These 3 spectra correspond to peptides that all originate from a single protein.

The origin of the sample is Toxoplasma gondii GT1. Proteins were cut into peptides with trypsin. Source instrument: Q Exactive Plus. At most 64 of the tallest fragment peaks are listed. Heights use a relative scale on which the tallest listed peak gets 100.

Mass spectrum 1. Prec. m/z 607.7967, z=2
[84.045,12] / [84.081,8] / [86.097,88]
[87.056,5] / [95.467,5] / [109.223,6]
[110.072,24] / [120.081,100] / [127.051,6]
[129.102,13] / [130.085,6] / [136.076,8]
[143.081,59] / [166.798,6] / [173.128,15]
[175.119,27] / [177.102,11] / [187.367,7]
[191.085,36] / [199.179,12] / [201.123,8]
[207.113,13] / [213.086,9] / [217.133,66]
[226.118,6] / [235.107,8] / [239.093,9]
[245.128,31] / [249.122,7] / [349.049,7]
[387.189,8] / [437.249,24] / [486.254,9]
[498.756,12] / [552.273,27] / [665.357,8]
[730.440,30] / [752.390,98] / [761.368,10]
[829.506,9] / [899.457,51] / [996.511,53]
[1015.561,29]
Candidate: SMPFSLDYVR (almost certain)
Ion assignments:
[84.045,12] <?> / [84.081,8] <?> / [86.097,88] <immonium L/I>
[87.056,5] <?> / [95.467,5] <?> / [109.223,6] <?>
[110.072,24] <?> / [120.081,100] <immonium F> / [127.051,6] <?>
[129.102,13] <?> / [130.085,6] <?> / [136.076,8] <immonium Y>
[143.081,59] <?> / [166.798,6] <?> / [173.128,15] <internal-SL-CO>
[175.119,27] <y(1)> / [177.102,11] <?> / [187.367,7] <?>
[191.085,36] <a(2)> / [199.179,12] <?> / [201.123,8] <internal-SL>
[207.113,13] <internal-FS-CO> / [213.086,9] <?> / [217.133,66] <internal-PF-CO>
[226.118,6] <?> / [235.107,8] <internal-FS> / [239.093,9] <?>
[245.128,31] <internal-PF> / [249.122,7] <?> / [349.049,7] <?>
[387.189,8] <?> / [437.249,24] <y(3)> / [486.254,9] <?>
[498.756,12] <y(8)^2+> / [552.273,27] <y(4)> / [665.357,8] <y(5)>
[730.440,30] <?> / [752.390,98] <y(6)> / [761.368,10] <?>
[829.506,9] <?> / [899.457,51] <y(7)> / [996.511,53] <y(8)>
[1015.561,29] <?>

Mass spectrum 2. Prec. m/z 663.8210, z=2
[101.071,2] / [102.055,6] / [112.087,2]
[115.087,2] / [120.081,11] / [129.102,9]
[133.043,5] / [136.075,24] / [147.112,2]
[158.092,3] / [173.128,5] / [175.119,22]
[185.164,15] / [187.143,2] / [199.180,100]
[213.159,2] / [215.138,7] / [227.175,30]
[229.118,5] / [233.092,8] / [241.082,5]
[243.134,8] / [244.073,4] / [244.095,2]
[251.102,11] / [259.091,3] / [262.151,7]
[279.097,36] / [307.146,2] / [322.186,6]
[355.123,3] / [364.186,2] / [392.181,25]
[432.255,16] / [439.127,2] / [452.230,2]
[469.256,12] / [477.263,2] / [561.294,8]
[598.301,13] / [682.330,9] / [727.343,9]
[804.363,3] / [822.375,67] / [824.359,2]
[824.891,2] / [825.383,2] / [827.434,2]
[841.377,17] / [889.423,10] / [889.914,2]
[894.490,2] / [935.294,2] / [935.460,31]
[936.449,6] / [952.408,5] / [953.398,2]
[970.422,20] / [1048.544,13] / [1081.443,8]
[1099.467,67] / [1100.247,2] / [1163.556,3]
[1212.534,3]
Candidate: YDLLC(+57.02)TEGISR (almost certain)
Ion assignments:
[101.071,2] <?> / [102.055,6] <immonium E> / [112.087,2] <immonium R-NH3>
[115.087,2] <?> / [120.081,11] <?> / [129.102,9] <?>
[133.043,5] <immonium C(cam)> / [136.075,24] <immonium Y> / [147.112,2] <?>
[158.092,3] <y(1)-NH3> / [173.128,5] <?> / [175.119,22] <y(1)>
[185.164,15] <?> / [187.143,2] <?> / [199.180,100] <?>
[213.159,2] <?> / [215.138,7] <?> / [227.175,30] <?>
[229.118,5] <?> / [233.092,8] <?> / [241.082,5] <?>
[243.134,8] <?> / [244.073,4] <?> / [244.095,2] <?>
[251.102,11] <a(2)> / [259.091,3] <?> / [262.151,7] <y(2)>
[279.097,36] <b(2)> / [307.146,2] <?> / [322.186,6] <?>
[355.123,3] <?> / [364.186,2] <a(3)> / [392.181,25] <b(3)>
[432.255,16] <y(4)> / [439.127,2] <?> / [452.230,2] <?>
[469.256,12] <?> / [477.263,2] <?> / [561.294,8] <y(5)>
[598.301,13] <?> / [682.330,9] <?> / [727.343,9] <?>
[804.363,3] <y(7)-H2O> / [822.375,67] <y(7)> / [824.359,2] <?>
[824.891,2] <?> / [825.383,2] <?> / [827.434,2] <?>
[841.377,17] <?> / [889.423,10] <?> / [889.914,2] <?>
[894.490,2] <?> / [935.294,2] <?> / [935.460,31] <y(8)>
[936.449,6] <?> / [952.408,5] <b(8)> / [953.398,2] <?>
[970.422,20] <?> / [1048.544,13] <y(9)> / [1081.443,8] <?>
[1099.467,67] <?> / [1100.247,2] <?> / [1163.556,3] <?>
[1212.534,3] <?>

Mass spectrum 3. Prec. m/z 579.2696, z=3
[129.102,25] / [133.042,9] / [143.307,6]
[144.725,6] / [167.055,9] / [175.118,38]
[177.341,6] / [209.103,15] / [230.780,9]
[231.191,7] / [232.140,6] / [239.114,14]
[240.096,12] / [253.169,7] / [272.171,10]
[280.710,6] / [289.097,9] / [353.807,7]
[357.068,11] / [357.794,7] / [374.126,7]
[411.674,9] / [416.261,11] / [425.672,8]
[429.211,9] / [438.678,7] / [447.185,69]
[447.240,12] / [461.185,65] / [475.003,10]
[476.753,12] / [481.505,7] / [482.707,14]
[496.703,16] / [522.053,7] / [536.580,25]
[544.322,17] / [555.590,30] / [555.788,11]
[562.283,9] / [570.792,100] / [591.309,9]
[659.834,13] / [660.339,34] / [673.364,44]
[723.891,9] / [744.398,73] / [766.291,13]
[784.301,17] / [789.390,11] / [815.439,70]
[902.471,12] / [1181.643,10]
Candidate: AGC(+57.02)EHASAHAAEQLQR (almost certain)
Ion assignments:
[129.102,25] <?> / [133.042,9] <immonium C(cam)> / [143.307,6] <?>
[144.725,6] <?> / [167.055,9] <?> / [175.118,38] <y(1)>
[177.341,6] <?> / [209.103,15] <internal-HA> / [230.780,9] <?>
[231.191,7] <?> / [232.140,6] <?> / [239.114,14] <?>
[240.096,12] <?> / [253.169,7] <?> / [272.171,10] <?>
[280.710,6] <?> / [289.097,9] <b(3)> / [353.807,7] <?>
[357.068,11] <?> / [357.794,7] <?> / [374.126,7] <?>
[411.674,9] <?> / [416.261,11] <y(3)> / [425.672,8] <?>
[429.211,9] <?> / [438.678,7] <?> / [447.185,69] <?>
[447.240,12] <?> / [461.185,65] <b(9)^2+> / [475.003,10] <?>
[476.753,12] <y(8)^2+> / [481.505,7] <?> / [482.707,14] <?>
[496.703,16] <b(10)^2+> / [522.053,7] <?> / [536.580,25] <y(14)^3+>
[544.322,17] <y(4)> / [555.590,30] <y(15)^3+> / [555.788,11] <y(10)^2+>
[562.283,9] <?> / [570.792,100] <?> / [591.309,9] <y(11)^2+>
[659.834,13] <y(12)^2+> / [660.339,34] <?> / [673.364,44] <y(5)>
[723.891,9] <?> / [744.398,73] <y(6)> / [766.291,13] <b(8)-H2O>
[784.301,17] <b(8)> / [789.390,11] <?> / [815.439,70] <y(7)>
[902.471,12] <?> / [1181.643,10] <?>

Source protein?
phenylalanine--tRNA ligase (TGGT1_306960, S7USY3).

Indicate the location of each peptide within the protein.
YDLLCTEGISR (60-70), SMPFSLDYVR (318-327), AGCEHASAHAAEQLQR (574-589).

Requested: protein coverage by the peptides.
Coverage by residue: 37 of 675 (5%).